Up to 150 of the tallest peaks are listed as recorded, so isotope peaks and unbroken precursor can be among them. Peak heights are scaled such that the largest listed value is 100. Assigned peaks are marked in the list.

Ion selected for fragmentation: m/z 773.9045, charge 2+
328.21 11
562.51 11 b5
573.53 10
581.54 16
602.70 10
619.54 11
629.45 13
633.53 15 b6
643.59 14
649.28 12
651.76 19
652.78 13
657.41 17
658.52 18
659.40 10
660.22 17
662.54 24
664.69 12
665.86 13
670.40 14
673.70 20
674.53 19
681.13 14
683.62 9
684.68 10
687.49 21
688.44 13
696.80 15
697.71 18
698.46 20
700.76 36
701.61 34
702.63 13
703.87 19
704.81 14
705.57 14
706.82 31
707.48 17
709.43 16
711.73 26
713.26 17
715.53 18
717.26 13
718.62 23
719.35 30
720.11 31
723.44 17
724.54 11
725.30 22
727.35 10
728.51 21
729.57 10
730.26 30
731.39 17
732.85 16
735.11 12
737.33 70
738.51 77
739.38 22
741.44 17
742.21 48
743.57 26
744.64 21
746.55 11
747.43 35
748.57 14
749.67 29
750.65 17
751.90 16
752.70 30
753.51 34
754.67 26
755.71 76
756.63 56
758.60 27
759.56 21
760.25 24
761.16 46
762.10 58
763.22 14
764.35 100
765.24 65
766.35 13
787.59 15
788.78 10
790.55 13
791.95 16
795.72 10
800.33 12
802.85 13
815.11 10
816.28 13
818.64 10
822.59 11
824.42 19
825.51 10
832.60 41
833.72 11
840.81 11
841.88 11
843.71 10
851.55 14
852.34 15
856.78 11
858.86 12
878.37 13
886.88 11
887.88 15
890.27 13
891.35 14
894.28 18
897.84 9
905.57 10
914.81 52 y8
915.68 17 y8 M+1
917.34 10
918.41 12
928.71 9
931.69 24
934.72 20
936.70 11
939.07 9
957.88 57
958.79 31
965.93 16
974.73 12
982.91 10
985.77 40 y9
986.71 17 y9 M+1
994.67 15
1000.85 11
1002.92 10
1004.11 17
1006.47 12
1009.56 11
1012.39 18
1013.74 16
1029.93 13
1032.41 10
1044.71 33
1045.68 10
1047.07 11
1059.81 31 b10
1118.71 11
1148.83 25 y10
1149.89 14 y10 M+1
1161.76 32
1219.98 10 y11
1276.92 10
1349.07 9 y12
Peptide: PTEAYAPDLTIDLK
P(correct): 0.55

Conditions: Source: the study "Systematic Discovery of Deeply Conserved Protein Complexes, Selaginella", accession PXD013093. Species sampled: Selaginella moellendorffii. Experimental condition: run type: fraction series; material: green tissue; extract: native protein extract, size exclusion chromatography; fraction: SEC fraction 06. Protein digestion was performed with trypsin. What were the spectra measured on? Orbitrap Fusion Lumos. Fragment tolerance: 0.5 m/z.